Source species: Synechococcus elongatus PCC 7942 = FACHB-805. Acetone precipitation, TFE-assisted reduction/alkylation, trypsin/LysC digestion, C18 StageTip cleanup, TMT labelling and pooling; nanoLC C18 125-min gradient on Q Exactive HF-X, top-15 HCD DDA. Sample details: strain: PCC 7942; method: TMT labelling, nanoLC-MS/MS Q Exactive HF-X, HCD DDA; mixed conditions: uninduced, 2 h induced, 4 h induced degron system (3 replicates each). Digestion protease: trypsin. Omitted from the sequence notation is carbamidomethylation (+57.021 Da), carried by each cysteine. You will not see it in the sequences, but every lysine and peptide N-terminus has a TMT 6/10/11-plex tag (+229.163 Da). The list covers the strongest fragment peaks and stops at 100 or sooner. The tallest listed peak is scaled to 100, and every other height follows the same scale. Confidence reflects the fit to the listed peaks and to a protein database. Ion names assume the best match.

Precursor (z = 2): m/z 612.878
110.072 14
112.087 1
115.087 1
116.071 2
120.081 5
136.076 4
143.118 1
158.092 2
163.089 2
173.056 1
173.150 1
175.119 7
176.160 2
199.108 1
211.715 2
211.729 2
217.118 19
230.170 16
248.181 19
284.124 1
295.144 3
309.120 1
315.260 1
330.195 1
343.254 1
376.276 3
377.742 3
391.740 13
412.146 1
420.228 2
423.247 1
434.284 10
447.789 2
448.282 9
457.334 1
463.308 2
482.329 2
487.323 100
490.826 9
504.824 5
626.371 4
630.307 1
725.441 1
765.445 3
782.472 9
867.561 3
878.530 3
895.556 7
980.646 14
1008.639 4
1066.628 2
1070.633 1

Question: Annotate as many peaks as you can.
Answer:
217.118,y2+
343.254,b1+
782.472,b5+
391.740,b5++
895.556,b6+
448.282,b6++
1008.639,b7+
504.824,b7++
199.108,y2-H2O+
482.329,b2-NH3+
765.445,b5-NH3+
878.530,b6-NH3+
315.260,a1+
867.561,a6+
980.646,a7+
284.124,int. PGE
112.087,immonium R-NH3
230.170,intact tag

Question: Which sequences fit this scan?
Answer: LRPGELIPT, 95%

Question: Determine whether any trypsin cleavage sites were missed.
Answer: It has none.

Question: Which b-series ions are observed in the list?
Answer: b1, b5, b6 and b7.

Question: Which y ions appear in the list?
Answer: y2.

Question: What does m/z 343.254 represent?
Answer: The peak at m/z 343.254 is the ion b1+, which here means the first residue (L), charge 1+.